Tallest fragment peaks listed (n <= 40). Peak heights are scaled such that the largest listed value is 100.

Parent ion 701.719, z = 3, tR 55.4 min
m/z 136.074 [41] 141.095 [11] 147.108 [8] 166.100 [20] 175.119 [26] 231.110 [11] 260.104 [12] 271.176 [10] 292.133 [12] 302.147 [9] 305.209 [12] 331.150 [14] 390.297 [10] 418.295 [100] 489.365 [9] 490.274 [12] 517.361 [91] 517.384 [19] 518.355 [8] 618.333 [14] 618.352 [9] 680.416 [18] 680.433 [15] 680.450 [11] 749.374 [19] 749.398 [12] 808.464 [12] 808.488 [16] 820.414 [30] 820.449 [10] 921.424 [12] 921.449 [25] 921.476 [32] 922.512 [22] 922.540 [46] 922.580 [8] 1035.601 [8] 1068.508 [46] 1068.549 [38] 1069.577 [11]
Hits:
- (itraq8)-LVYQNIFTAMQAMIR: high
Modifications: an iTRAQ 8-plex tag on the N-terminus; Formula: C88[13C]7H155N24[15N]O24S2; Theoretical neutral mass: 2102.1323 Da; Explained intensity: 64%; Cleavages seen: 12 of 14; Residues the ladder does not order: A12-I14
Peak identities: 418.30 b_1, 517.36 b_2, 922.54 b_5, 136.07 immonium Y, 1068.55 y_9, 921.48 y_8, 820.41 y_7, 175.12 y_1, 749.37 y_6, 808.49 b_4, 680.43 b_3, 618.33 y_5, 305.21 intact tag, 490.27 y_4, 260.10 int. MQ, 271.18 y_2-NH3, 390.30 a_1, 489.37 a_2, 1035.60 b_6

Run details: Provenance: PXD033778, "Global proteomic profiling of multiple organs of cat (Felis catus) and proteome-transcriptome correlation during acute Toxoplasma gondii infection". In terms of species, the sample is from Felis catus. For digestion, trypsin was used. The peptides were measured on TripleTOF 5600.